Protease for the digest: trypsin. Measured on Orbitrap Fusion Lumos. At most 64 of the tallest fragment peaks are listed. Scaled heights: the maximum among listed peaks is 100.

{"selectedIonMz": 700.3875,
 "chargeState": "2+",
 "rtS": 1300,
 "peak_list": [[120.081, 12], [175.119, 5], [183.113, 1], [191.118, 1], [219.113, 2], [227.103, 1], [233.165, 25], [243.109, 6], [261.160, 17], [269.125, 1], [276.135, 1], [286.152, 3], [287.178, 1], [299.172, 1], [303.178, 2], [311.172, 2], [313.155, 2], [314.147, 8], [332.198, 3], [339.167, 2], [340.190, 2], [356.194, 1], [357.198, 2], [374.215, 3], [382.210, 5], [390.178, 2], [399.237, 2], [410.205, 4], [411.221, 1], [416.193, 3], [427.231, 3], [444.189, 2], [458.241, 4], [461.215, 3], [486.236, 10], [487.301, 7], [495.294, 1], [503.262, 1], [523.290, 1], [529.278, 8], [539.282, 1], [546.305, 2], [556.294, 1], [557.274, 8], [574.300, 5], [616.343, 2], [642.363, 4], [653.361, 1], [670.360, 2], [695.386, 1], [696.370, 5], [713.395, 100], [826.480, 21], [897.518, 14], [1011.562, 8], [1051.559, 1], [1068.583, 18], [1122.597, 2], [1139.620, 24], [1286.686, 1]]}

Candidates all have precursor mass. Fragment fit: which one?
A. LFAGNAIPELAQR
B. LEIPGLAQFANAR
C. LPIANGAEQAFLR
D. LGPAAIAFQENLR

Answer: A
Matches among the b and y ions: 17 for A, 2 for B, 4 for C and 2 for D.

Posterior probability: 99%
Peak assignments: 713.40 -> y6 | 233.17 -> a2 | 1139.62 -> y11 | 826.48 -> y7 | 1068.58 -> y10 | 261.16 -> b2 | 897.52 -> y8 | 120.08 -> Imm-F | 486.24 -> b5-NH3 | 314.15 -> internal AGNA | 1011.56 -> y9 | 557.27 -> b6-NH3 | 487.30 -> y4 | 243.11 -> internal AGN | 574.30 -> b6 | 696.37 -> y6-NH3 | 175.12 -> y1 | 332.20 -> b3 | 286.15 -> y2-NH3 | 374.22 -> y3 | 546.31 -> a6 | 1122.60 -> y11-NH3 | 616.34 -> y5 | 219.11 -> internal FA | 670.36 -> b7-NH3 | 357.20 -> y6++ | 340.19 -> internal IPE | 303.18 -> y2 | 390.18 -> internal FAGN | 556.29 -> b6-H2O | 356.19 -> internal GNAI | 276.14 -> internal FAG | 503.26 -> b5 | 1051.56 -> y10-NH3 | 539.28 -> internal PELAQ | 1286.69 -> y12 | 191.12 -> internal FA-CO | 299.17 -> internal NAI | 695.39 -> y6-H2O | 227.10 -> internal PE